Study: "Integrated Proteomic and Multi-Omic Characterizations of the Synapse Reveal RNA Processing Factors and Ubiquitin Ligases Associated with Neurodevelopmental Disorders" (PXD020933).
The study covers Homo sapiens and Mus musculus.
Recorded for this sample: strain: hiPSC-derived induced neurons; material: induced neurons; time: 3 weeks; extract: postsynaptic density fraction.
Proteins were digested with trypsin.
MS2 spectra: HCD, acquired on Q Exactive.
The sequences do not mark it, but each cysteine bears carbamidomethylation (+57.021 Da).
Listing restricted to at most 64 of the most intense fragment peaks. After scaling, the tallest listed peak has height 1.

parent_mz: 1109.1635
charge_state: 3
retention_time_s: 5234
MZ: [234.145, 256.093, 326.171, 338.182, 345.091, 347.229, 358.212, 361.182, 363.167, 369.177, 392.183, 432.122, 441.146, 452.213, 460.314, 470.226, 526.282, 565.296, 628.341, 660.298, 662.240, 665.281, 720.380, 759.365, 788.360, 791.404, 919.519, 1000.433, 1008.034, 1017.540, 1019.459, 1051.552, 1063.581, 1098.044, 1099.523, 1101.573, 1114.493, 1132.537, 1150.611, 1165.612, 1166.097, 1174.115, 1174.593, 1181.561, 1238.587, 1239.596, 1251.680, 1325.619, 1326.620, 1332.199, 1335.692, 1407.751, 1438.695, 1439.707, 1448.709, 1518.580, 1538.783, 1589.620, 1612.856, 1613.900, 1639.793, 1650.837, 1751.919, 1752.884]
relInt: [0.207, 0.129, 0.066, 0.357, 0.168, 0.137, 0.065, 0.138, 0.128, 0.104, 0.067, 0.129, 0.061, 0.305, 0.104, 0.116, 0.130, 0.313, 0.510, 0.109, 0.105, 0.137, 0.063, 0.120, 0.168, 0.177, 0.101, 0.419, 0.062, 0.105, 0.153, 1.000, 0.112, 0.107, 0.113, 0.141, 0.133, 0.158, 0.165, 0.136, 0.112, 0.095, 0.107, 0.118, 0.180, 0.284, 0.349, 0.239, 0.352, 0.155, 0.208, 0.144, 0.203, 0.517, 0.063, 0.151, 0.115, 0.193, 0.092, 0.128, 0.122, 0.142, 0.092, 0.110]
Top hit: NTFIGTPYWM[+15.9949]APEVIACDENPDATYDYR
Match confidence: 0.90
Also possible: none close
Calculated mass: 3324.4380 Da | Precursor mass error: +9.2 ppm | Cleavages seen: 6 of 27 | Order taken from the database: N1-F3, I4-I15, C17-N20, P21-D22, A23-D26, Y27-R28
Fragment matches:
mz,ion
338.18,y2
788.36,y6
1000.43,y8
1518.58,y12
1589.62,y13
363.17,b3
Probable co-eluting peptide: DLYANTVLSGGTTMYPGIADR, 2+, precursor 1108.04. Ions: y3 361.18, b3 392.18, y6 628.34, y7 791.40, y11 1181.56, y12 1238.59, y13 1325.62, y14 1438.70